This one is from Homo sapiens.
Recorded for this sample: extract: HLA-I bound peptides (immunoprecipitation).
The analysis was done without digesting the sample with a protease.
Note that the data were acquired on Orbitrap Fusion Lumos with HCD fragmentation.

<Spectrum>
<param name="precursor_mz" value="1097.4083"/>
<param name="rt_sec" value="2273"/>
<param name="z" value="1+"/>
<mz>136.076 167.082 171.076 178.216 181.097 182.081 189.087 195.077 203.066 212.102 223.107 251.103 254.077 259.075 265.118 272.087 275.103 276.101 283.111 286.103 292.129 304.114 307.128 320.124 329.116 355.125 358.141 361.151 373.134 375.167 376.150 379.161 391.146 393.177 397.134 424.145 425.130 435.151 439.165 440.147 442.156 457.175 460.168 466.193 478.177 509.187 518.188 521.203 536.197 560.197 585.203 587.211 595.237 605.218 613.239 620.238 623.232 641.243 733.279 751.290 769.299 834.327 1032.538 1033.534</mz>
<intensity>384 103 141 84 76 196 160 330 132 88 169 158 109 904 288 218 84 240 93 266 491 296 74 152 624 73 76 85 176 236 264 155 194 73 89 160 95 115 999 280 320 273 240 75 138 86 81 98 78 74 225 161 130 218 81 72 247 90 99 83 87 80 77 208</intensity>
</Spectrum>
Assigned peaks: y1 +Y = 182.081 | y2 +M(ox) = 329.116 | y3 +Q = 457.175 | y4 +Y = 620.238 | b2 +ST = 189.087 | b3 +D = 304.114 | b4 +S = 391.146 | b5 +S = 478.177 | b6 +Y = 641.243 | b7 +Q = 769.299 | y2-CH4SO = 265.118 | y3-CH4SO = 393.177 | y3-H2O = 439.165 | b4-H2O = 373.134 | b5-H2O = 460.168 | b6-H2O = 623.232 | b7-H2O = 751.290 | int. SYQ-H2O = 361.151 | int. SYQ = 379.161 | int. SSYQ = 466.193 | immonium Y = 136.076
ID: STDSSYQM(ox)Y, secure
Mods: oxidation on M8
Molecular formula: C45H64N10O20S
Share of listed intensity explained: 40%
Backbone bonds with an ion: 7 of 8
From protein: Ubiquitin carboxyl-terminal hydrolase 38 (USP38, Q8NB14)
Location: 867-875
Taxon: Homo sapiens
Observed mass: 1096.401 Da
Order not shown by the fragments: S1-T2